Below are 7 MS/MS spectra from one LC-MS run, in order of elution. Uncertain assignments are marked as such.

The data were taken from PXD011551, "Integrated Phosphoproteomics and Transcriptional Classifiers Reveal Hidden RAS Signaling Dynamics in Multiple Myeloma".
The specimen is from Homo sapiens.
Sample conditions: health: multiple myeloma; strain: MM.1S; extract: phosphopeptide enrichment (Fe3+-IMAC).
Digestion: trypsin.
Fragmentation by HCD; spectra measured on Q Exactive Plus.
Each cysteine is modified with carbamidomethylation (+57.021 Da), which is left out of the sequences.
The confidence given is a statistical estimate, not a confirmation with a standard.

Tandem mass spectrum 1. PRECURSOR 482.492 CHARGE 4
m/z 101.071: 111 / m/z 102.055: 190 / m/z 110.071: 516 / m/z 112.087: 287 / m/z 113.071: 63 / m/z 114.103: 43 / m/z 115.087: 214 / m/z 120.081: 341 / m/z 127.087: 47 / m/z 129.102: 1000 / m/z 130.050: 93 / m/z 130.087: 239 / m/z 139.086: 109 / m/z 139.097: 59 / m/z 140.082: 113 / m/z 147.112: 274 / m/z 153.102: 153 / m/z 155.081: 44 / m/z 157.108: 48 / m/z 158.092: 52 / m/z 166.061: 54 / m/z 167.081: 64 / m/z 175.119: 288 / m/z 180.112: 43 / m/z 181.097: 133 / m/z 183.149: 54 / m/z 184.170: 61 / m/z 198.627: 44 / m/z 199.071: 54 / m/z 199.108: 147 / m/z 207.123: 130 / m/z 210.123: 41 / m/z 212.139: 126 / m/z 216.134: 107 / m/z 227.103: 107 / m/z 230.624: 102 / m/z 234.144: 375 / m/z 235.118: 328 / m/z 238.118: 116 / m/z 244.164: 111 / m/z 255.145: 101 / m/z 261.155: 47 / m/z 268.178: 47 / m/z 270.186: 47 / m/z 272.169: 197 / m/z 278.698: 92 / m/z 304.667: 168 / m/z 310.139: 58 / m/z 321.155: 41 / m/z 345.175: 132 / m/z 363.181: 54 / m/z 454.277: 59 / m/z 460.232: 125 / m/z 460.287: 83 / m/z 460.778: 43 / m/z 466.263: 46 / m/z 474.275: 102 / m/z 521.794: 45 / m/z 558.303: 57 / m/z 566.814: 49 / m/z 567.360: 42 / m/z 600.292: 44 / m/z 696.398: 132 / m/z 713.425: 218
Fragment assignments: y1 +K at 147.11 | y2 +S at 234.14 | y3 +E at 363.18 | y4 +P at 460.23 | y4++ at 230.62 | y16+++ at 600.29 | b6 at 713.43 | b8++ +PH at 474.28 | b10++ +QG at 566.81 | y1-H2O at 129.10 | y1-NH3 at 130.09 | y2-H2O at 216.13 | y3-H2O at 345.18 | b2-NH3 at 268.18 | b4-NH3 at 454.28 | b5-NH3 at 567.36 | b6-NH3 at 696.40 | b10-NH3++ at 558.30 | imm(Q) at 101.07 | imm(E) at 102.06 | imm(H) at 110.07 | imm(R-NH3) at 112.09
Peptide call: KRVSLEPHQGPGT[Phospho]PESK 99%
Mods: phosphorylation on T13
Monoisotopic mass: 1925.9360 Da
Protein match: Nuclear mitotic apparatus protein 1 (NUMA1, Q14980)
Organism: Homo sapiens

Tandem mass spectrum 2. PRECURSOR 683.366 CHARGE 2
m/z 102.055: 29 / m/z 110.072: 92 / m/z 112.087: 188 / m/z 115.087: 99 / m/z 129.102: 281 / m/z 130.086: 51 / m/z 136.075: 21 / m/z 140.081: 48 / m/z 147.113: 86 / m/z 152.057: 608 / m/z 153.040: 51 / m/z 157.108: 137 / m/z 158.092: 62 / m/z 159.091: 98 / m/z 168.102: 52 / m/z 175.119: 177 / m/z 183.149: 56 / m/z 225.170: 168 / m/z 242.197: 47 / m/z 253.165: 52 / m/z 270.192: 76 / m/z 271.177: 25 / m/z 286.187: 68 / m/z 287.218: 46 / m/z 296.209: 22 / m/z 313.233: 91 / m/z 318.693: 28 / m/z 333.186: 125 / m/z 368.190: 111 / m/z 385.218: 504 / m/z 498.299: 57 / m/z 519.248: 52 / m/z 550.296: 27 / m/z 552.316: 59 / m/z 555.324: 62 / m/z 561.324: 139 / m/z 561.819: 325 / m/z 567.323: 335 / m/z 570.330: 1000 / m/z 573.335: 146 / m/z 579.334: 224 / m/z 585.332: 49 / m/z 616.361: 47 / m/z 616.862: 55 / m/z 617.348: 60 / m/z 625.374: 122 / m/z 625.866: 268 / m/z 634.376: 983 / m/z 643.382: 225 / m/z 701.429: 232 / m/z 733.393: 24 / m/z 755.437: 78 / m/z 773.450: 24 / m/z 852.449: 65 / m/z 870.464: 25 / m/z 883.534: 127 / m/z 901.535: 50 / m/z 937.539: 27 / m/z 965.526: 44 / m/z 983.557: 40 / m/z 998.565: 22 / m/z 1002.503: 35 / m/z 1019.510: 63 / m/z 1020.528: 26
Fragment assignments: y1 +K at 147.11 | y6 at 701.43 | b2 +RI at 270.19 | b3 +D at 385.22 | b4 +I at 498.30 | y1-H2O at 129.10 | y1-NH3 at 130.09 | y2-NH3 at 286.19 | y8-H3PO4 at 883.53 | y9-H3PO4 at 998.57 | b2-NH3 at 253.17 | b3-NH3 at 368.19 | b5-H3PO4 at 567.32 | b8-H3PO4 at 852.45 | b10-H3PO4++ at 561.32 | a2 at 242.20 | parent-H3PO4++ at 634.38 | internal PSTLR at 555.32 | imm(R-NH3) at 112.09
Peptide call: RIDIS[Phospho]PSTLRK 90% or RIDISPS[Phospho]TLRK 5%
The peaks do not settle the modification site.
Mods: phosphorylation on S5
Monoisotopic mass: 1364.7177 Da
Protein match: Bcl-2-associated transcription factor 1 (BCLAF1, Q9NYF8)
Organism: Homo sapiens

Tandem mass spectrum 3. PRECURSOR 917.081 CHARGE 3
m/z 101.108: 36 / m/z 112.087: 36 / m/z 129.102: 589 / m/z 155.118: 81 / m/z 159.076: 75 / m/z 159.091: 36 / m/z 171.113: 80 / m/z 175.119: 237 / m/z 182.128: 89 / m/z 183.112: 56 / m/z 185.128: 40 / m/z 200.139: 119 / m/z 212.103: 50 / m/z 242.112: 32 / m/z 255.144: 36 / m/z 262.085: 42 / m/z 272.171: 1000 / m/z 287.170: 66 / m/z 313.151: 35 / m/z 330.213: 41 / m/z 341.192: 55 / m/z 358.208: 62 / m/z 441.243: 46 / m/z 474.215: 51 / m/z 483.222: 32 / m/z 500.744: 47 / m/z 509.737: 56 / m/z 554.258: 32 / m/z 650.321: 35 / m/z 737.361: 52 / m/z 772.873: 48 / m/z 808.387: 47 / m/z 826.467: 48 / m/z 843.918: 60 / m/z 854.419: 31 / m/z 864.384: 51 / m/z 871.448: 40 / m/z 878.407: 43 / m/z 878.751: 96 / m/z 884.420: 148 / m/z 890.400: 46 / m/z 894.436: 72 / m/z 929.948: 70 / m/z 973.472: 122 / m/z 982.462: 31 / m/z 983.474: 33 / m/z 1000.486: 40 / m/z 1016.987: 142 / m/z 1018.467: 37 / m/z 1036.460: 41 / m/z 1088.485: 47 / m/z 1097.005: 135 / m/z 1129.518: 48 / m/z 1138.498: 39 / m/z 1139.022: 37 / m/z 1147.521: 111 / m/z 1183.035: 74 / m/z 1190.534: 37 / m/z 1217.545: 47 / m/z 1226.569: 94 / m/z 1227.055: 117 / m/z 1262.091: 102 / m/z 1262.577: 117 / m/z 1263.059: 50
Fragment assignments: y1 +R at 175.12 | y2 +P at 272.17 | b2 +KA at 200.14 | b3 +S at 287.17 | b4 +A at 358.21 | b9 at 864.38 | b10++ +T at 483.22 | b12++ +AA at 554.26 | y2-NH3 at 255.14 | y3-H3PO4 at 341.19 | y7-H3PO4 at 871.45 | y8-H3PO4 at 1000.49 | y11-H3PO4++ at 650.32 | y13-H3PO4++ at 737.36 | y14-H3PO4++ at 772.87 | y15-H3PO4++ at 808.39 | y16-H3PO4++ at 843.92 | y17-H3PO4++ at 894.44 | y18-H3PO4++ at 929.95 | y19-H3PO4++ at 973.47 | y20-H3PO4++ at 1016.99 | y21-H3PO4++ at 1097.01 | y23-H3PO4++ at 1183.04 | y24-H3PO4++ at 1226.57 | b2-H2O at 182.13 | b2-NH3 at 183.11 | b5-H2O at 441.24 | b10-H2O++ at 474.22 | b11-H2O at 1018.47 | b11-H2O++ at 509.74 | b23-NH3++ at 1147.52 | b24-H3PO4++ at 1190.53 | a1 at 101.11 | a4 at 330.21 | parent-H3PO4+++ at 884.42 | internal AS at 159.08 | internal GL at 171.11 | internal TC at 262.09 | imm(R-NH3) at 112.09 | imm(W) at 159.09
Peptide call: KASATCSSATAAASSGLEEWTSRS[Phospho]PR 95%
Mods: phosphorylation on S24
Monoisotopic mass: 2748.2174 Da
Protein match: OTU domain-containing protein 5 (OTUD5, Q96G74)
Organism: Homo sapiens

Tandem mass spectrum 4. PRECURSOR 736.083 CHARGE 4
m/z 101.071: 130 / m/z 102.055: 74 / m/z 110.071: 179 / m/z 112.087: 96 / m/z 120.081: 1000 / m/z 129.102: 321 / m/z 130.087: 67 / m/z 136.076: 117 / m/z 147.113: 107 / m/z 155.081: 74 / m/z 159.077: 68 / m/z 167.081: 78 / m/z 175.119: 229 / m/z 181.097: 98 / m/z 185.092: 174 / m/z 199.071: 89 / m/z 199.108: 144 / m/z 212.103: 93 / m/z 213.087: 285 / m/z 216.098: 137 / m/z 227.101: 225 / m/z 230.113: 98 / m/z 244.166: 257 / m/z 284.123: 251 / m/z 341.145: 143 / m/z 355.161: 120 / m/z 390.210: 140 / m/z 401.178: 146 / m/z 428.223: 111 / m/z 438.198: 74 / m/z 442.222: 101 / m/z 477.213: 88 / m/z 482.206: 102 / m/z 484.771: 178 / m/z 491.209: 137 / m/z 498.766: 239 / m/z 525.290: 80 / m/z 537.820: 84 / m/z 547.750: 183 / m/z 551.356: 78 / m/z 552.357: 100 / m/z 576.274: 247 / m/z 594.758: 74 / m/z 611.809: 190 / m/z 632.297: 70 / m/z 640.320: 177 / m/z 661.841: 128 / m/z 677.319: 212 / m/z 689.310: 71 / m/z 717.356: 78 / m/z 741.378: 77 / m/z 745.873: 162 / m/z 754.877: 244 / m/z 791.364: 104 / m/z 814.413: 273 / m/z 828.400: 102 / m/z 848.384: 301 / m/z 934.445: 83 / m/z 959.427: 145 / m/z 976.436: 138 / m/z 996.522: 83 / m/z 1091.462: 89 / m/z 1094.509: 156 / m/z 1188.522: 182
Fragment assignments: y1 +R at 175.12 | y3 +NT at 390.21 | y5 +GE at 576.27 | y6 +T at 677.32 | y7 +N at 791.36 | y8 +G at 848.38 | y9 +Q at 976.44 | y10 +D at 1091.46 | y11 +P at 1188.52 | y11++ at 594.76 | b3 +RED at 401.18 | b8++ at 491.21 | b9 +I at 1094.51 | b9++ at 547.75 | b12++ +PEG at 689.31 | y9-NH3 at 959.43 | b8-H3PO4++ at 442.22 | b8-H2O++ at 482.21 | b9-H3PO4 at 996.52 | b9-H3PO4++ at 498.77 | b11-H3PO4++ at 611.81 | b12-H3PO4++ at 640.32 | b15-H3PO4++ at 754.88 | b16-H3PO4++ at 828.40 | b18-H3PO4++ at 934.45 | internal TG at 159.08 | internal PD-CO at 185.09 | internal PE-CO at 199.11 | internal GAT-H2O at 212.10 | internal PD at 213.09 | internal NT at 216.10 | internal PE at 227.10 | internal GAT at 230.11 | internal PEG at 284.12 | internal PDQ at 341.15 | internal PEGA at 355.16 | imm(Q) at 101.07 | imm(E) at 102.06 | imm(R-NH3) at 112.09 | imm(F) at 120.08
Peptide call: REDS[Phospho]RGSLIPEGATGFPDQGNTGENTR 60% or REDSRGS[Phospho]LIPEGATGFPDQGNTGENTR 40%
The peaks do not settle the modification site.
Protein match: Dedicator of cytokinesis protein 11 (DOCK11, Q5JSL3)
Organism: Homo sapiens

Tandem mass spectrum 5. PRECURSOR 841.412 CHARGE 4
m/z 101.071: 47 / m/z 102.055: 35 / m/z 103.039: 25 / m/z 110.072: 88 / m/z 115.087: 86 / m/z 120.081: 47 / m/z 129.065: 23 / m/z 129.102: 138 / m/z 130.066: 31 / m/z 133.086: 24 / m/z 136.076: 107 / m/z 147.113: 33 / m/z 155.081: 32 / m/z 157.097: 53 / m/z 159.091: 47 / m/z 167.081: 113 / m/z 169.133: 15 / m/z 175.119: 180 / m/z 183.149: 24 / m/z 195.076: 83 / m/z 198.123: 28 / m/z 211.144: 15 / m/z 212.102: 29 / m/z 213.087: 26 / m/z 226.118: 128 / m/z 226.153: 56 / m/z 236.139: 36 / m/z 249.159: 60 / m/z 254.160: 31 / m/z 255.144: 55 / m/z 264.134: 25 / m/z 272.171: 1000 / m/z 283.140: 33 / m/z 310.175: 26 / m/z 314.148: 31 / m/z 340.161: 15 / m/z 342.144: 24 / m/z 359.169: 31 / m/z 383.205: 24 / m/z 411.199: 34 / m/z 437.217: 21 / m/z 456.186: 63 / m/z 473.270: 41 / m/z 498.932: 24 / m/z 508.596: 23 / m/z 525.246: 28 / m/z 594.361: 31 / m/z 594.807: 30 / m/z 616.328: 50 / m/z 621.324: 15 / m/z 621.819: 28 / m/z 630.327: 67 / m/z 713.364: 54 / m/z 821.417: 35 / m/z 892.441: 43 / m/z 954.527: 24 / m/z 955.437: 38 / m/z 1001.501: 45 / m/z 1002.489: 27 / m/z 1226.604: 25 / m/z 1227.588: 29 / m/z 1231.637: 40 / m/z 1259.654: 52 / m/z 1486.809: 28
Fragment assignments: y1 +R at 175.12 | y2 +P at 272.17 | y9 at 1001.50 | y11 +PQ at 1226.60 | b2 +VG at 157.10 | b9++ at 473.27 | y2-H2O at 254.16 | y2-NH3 at 255.14 | a2 at 129.10 | internal PQ-CO at 198.12 | internal NP at 212.10 | internal DP at 213.09 | internal PQ at 226.12 | internal PQG at 283.14 | internal QGQ at 314.15 | internal PQN at 340.16 | internal PFN at 359.17 | internal PQGQ at 411.20 | internal PPQN at 437.22 | imm(Q) at 101.07 | imm(F) at 120.08
Peptide call: VGVPPQNPRPSLNSAPS[Phospho]PFNPQGQSQITDPR 40% or VGVPPQNPRPSLNS[Phospho]APSPFNPQGQSQITDPR 15% or VGVPPQNPRPS[Phospho]LNSAPSPFNPQGQSQITDPR 5%
The peaks do not settle the modification site.

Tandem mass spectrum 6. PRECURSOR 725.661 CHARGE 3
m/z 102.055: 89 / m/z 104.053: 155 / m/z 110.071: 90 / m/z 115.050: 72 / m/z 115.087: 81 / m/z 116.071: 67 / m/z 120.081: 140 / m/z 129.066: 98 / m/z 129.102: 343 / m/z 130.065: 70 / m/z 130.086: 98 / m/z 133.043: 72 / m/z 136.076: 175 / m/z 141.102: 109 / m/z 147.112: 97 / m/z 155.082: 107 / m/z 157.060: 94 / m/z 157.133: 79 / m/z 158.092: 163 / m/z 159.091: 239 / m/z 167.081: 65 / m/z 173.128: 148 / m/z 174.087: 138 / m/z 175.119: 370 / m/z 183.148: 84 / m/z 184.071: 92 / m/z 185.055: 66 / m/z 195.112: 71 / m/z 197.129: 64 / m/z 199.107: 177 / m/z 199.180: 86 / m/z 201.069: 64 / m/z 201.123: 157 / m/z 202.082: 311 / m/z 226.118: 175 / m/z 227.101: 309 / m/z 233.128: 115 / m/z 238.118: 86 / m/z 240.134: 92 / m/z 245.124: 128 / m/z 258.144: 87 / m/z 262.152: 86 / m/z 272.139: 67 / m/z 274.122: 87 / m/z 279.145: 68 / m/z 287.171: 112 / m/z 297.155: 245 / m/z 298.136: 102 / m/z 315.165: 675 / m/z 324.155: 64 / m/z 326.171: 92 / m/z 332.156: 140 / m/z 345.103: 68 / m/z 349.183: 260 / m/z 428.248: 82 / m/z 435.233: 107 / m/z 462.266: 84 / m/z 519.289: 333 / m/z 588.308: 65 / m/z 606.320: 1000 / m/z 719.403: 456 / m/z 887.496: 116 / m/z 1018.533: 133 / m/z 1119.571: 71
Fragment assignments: y1 +R at 175.12 | y2 +S at 262.15 | y3 +S at 349.18 | y4 +I at 462.27 | y5 +G at 519.29 | y6 +S at 606.32 | y7 +I at 719.40 | b2 +NS at 202.08 | b3 +L at 315.17 | b4 +L at 428.25 | y1-NH3 at 158.09 | y2-NH3 at 245.12 | y3-NH3 at 332.16 | y6-H2O at 588.31 | y9-H3PO4 at 887.50 | y10-H3PO4 at 1018.53 | y11-H3PO4 at 1119.57 | b2-H2O at 184.07 | b2-NH3 at 185.06 | b3-H2O at 297.16 | b3-NH3 at 298.14 | a2 at 174.09 | a3 at 287.17 | internal GG at 115.05 | internal AG at 129.07 | internal SL-CO at 173.13 | internal SL at 201.12 | internal ISG-H2O at 240.13 | internal ISG at 258.14 | internal GGDD at 345.10 | imm(M) at 104.05
Peptide call: NSLLAGGDDDTMS[Phospho]VISGISSR 98%
Mods: phosphorylation on S13
Monoisotopic mass: 2173.9562 Da
Protein match: Cohesin subunit SA-2 (STAG2, Q8N3U4)
Organism: Homo sapiens

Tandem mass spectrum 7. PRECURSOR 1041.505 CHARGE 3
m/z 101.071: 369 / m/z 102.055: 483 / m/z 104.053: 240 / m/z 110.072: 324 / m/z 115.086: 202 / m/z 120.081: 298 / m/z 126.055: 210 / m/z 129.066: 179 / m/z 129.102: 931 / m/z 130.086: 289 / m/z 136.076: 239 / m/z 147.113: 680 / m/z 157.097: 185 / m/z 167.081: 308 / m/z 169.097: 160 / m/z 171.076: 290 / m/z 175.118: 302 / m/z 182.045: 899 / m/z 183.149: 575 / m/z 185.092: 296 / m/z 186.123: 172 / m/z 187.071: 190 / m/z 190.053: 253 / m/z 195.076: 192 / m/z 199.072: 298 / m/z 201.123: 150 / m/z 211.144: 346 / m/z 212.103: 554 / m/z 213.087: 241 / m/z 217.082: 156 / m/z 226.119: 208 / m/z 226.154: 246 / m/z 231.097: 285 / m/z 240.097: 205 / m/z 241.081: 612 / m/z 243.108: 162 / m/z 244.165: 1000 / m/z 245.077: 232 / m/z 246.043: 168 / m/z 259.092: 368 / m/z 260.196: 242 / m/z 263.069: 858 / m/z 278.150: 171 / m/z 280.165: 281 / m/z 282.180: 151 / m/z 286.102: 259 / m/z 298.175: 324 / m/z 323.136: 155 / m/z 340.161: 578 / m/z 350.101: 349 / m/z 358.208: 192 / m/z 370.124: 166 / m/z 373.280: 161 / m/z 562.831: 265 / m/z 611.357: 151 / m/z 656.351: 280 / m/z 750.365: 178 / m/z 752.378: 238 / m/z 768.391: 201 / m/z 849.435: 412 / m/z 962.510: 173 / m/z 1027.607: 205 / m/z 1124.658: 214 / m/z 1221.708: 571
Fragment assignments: y1 +K at 147.11 | y2 +I at 260.20 | y3 +L at 373.28 | y9 at 1027.61 | y10 +P at 1124.66 | y10++ at 562.83 | y11 +P at 1221.71 | y11++ at 611.36 | b2 +DM[Oxidation] at 263.07 | b3 +S at 350.10 | y1-H2O at 129.10 | y1-NH3 at 130.09 | b2-CH4SO at 199.07 | b3-CH4SO at 286.10 | internal SPL-H2O at 280.17 | internal SPL at 298.18 | imm(E) at 102.06 | imm(M) at 104.05
Peptide call: DM[Oxidation]SPLSETEMALGKDVT[Phospho]PPPETEVVLIK 45% or DM[Oxidation]SPLS[Phospho]ETEMALGKDVTPPPETEVVLIK 30% or DM[Oxidation]SPLSET[Phospho]EMALGKDVTPPPETEVVLIK 5%
The peaks do not settle the modification site.
Protein match: Microtubule-associated protein 4 (MAP4, P27816)
Organism: Homo sapiens